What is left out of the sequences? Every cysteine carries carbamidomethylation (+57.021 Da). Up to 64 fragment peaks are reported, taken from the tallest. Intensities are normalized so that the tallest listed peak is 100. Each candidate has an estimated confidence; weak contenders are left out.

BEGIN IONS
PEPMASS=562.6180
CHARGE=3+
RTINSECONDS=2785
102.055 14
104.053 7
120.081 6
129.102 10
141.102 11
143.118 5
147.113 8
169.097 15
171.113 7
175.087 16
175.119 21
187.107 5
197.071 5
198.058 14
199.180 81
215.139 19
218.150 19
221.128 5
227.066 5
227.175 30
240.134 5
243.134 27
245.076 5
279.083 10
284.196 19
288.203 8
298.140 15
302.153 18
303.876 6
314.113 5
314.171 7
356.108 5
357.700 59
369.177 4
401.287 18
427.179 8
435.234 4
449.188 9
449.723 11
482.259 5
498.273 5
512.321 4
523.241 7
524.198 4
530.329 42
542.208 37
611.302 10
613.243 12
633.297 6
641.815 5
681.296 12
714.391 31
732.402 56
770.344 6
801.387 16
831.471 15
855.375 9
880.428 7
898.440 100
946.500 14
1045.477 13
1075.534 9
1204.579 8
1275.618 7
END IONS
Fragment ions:
mz,ion
102.055,imm E
175.119,y1
215.139,a2
240.134,internal-APA
243.134,b2
288.203,y2
298.140,internal-EAP
314.171,b3
357.700,y5-H2O++
369.177,internal-EAPA
401.287,y3
427.179,internal-PAEE
482.259,b5
512.321,y4-H2O
530.329,y4
542.208,internal-PAEED
611.302,b6
714.391,y5-H2O
732.402,y5
831.471,y6
855.375,b8
946.500,y7
1075.534,y8
1204.579,y9
1275.618,y10
Interpretation: LEAPAEEDVW[Oxidation]EILR
Estimated probability: 90%
Other possibilities: -
Mods: oxidation on W10 | Molecular formula: C75H116N18O26 | Mass error: +0.8 ppm | Matched intensity: 46% | Backbone bonds with an ion: 12 of 13 | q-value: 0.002 | Neutral mass: 1684.832 Da

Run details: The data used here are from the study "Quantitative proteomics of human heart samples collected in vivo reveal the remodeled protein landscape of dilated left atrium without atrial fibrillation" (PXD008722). The sample was prepared from Homo sapiens. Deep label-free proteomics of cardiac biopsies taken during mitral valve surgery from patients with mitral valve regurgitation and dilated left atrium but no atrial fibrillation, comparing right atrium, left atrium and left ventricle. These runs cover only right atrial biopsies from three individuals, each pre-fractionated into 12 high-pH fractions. Conditions of this sample: material: right atrium biopsy; clinical group: mitral valve regurgitation; fraction: 7. Protein digestion was performed with trypsin. The peptide ions were fragmented by HCD; the mass spectrometer was Q Exactive.